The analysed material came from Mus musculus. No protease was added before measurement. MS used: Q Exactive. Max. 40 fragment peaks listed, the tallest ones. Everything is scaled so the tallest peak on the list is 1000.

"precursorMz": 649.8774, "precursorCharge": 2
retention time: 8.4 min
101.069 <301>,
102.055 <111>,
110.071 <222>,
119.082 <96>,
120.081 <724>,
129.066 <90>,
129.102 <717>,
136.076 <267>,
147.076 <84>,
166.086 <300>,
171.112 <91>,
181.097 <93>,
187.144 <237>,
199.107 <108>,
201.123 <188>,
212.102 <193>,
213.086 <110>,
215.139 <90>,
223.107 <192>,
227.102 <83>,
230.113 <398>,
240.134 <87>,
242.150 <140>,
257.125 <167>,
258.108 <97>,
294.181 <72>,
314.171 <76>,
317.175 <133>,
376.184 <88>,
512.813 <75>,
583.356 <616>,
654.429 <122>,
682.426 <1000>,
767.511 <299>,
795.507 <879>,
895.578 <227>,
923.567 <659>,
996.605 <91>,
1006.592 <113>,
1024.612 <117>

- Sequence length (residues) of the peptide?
  12 residues long.

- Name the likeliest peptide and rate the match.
  RAILEVLQTQGA - 99%

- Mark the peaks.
  Imm-E at 102.055; y2-H2O at 129.066; y2 at 147.076; y3-H2O at 257.125; y3-NH3 at 258.108; y4 at 376.184; b9^2 at 512.813; b5 at 583.356; a6 at 654.429; b6 at 682.426; a7 at 767.511; b7 at 795.507; a8 at 895.578; b8 at 923.567; b9 at 1024.612

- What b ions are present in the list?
  b5, b6, b7, b8 and b9.

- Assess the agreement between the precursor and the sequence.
  Theoretical m/z 649.8750; mass error +3.7 ppm.

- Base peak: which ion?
  m/z 682.426 is b6: the first 6 residues (RAILEV), charge 1+.